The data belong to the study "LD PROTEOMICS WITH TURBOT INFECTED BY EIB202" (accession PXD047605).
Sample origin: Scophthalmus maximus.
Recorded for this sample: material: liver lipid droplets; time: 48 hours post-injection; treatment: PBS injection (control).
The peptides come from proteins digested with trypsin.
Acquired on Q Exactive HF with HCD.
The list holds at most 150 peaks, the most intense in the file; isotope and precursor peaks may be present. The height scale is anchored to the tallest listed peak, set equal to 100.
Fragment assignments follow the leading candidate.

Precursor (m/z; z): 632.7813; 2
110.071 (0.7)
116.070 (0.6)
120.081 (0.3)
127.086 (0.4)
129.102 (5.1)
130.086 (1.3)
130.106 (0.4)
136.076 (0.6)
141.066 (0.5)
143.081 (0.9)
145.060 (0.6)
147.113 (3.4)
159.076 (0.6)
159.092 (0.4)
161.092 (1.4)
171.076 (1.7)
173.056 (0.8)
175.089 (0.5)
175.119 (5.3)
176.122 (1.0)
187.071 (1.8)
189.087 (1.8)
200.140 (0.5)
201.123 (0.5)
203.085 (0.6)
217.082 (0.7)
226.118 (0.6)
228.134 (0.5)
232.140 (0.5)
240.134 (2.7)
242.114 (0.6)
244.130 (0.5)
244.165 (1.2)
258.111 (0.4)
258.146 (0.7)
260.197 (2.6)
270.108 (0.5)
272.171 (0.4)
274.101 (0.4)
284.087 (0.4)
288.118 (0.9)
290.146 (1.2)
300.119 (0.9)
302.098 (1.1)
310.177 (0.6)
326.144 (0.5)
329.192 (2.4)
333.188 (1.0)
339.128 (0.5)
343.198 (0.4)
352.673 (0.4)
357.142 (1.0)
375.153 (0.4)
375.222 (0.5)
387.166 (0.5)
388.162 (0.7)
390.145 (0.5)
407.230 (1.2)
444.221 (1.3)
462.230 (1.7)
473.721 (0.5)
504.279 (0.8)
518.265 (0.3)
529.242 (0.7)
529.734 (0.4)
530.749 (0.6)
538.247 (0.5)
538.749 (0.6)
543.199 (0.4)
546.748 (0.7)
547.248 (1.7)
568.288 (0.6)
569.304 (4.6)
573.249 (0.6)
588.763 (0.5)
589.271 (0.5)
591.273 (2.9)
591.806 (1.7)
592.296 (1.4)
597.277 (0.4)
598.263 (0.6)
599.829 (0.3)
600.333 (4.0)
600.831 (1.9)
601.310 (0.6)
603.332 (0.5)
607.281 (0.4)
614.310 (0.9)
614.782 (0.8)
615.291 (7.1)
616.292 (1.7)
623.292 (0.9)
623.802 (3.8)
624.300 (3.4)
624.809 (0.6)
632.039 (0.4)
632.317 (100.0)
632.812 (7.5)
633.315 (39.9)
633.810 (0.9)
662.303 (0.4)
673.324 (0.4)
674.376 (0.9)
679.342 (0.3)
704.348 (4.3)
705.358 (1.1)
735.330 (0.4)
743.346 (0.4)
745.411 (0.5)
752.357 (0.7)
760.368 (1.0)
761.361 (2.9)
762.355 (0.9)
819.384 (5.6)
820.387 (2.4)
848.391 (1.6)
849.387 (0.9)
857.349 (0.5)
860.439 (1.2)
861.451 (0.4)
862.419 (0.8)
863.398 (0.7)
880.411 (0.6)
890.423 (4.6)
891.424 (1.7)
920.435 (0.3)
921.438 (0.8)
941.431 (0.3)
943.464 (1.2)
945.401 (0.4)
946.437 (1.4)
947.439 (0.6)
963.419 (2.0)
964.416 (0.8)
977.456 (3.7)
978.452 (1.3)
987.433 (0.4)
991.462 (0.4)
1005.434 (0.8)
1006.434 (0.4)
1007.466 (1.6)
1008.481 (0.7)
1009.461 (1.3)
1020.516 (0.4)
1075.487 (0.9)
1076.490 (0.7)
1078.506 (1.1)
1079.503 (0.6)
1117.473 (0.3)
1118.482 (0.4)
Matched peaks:
y1 175.119
y2 232.140
y3 333.188
y4 462.230
y5 591.273
y7 819.384
y8 890.423
y9 977.456
y10 1078.506
b2 187.071
b3 288.118
b4 375.153
y4-H2O 444.221
y10-H2O++ 530.749
b3-H2O 270.108
b4-H2O 357.142
b6-H2O 543.199
a2 159.076
int SAD 274.101
y1 iso1 176.122
y7 iso1 820.387
y8 iso1 891.424
y9 iso1 978.452
y10 iso1 1079.503
Proposed sequence: ADTSADLEETGR
ID confidence: probable, 90%
Elemental formula: C49H81N15O24
Theoretical neutral mass: 1263.5579 Da
Mass error: -7.8 ppm
Intensity explained: 13%
Cleavages seen: 9 of 11
Measured neutral mass: 1263.548 Da